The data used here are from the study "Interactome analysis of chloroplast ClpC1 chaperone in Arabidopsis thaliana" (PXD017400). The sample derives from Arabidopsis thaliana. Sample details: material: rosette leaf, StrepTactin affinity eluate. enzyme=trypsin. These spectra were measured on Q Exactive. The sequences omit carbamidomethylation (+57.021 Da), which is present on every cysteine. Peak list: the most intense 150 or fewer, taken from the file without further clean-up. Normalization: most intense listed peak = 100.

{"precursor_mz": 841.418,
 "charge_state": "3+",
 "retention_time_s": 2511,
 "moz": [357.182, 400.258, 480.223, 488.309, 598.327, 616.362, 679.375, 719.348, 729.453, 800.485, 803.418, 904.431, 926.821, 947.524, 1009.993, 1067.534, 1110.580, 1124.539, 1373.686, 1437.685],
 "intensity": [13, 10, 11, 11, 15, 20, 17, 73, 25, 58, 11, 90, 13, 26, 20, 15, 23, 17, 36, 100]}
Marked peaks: 488.309 is y4, 598.327 is b7-18, 616.362 is y5, 719.348 is y12^2+, 729.453 is y6, 800.485 is y7, 904.431 is y16^2+, 947.524 is y8, 1067.534 is b12-18, 1110.580 is y9, 1373.686 is y12-64, 1437.685 is y12
Suggested sequence: GTGIVTSVPSDAPDDYM(+15.99)ALQDLIK
Probability: 0.90
Chemical formula: C109H176N26O40S
Explained intensity: 81%
Bond coverage: 8 of 23
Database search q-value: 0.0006
Precursor neutral mass: 2521.232 Da
Stretches of unproven order: G1-V8, P9-A12, P13-D15, D21-K24